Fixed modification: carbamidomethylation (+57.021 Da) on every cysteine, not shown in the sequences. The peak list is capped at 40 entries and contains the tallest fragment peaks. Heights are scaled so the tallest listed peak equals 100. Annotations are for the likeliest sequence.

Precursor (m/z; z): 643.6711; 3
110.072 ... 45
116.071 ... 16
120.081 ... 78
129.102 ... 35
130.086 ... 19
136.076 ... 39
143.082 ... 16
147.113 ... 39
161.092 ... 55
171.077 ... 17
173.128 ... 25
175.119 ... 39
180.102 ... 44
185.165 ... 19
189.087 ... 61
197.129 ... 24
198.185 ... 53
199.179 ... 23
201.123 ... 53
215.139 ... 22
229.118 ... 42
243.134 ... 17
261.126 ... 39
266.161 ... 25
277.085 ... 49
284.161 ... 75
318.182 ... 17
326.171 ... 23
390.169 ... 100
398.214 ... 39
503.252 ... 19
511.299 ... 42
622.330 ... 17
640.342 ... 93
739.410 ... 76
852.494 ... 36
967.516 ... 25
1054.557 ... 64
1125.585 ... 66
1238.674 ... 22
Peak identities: 147.113 is y1; 398.214 is y3; 511.299 is y4; 640.342 is y5; 739.410 is y6; 852.494 is y7; 967.516 is y8; 1054.557 is y9; 1125.585 is y10; 1238.674 is y11; 189.087 is b2; 129.102 is y1-H2O; 130.086 is y1-NH3; 266.161 is y2-H2O; 622.330 is y5-H2O; 171.077 is b2-H2O; 284.161 is b3-H2O; 161.092 is a2; 173.128 is int SI-CO; 201.123 is int SI; 215.139 is int EL-CO; 229.118 is int DL; 243.134 is int EL; 261.126 is int LM(+15.99); 277.085 is int M(+15.99)E; 390.169 is int LM(+15.99)E; 503.252 is int ILM(+15.99)E; 110.072 is Imm-H
Top candidate: TSILM(+15.99)ELASDLVELNHK (prob. 0.99)
Calculated mass: 1927.9925 Da
Precursor error: -0.5 ppm

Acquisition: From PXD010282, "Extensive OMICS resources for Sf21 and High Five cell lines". The study covers Spodoptera frugiperda and Trichoplusia ni. Sample conditions: strain: Sf21; material: cells; extract: tryptic peptides, high pH reversed-phase prefractionated; method: MaxQuant Andromeda peak list, HCD FTMS. The proteins underwent trypsin digestion. Fragment m/z values are singly charged equivalents where a charge could be assigned, and as recorded otherwise.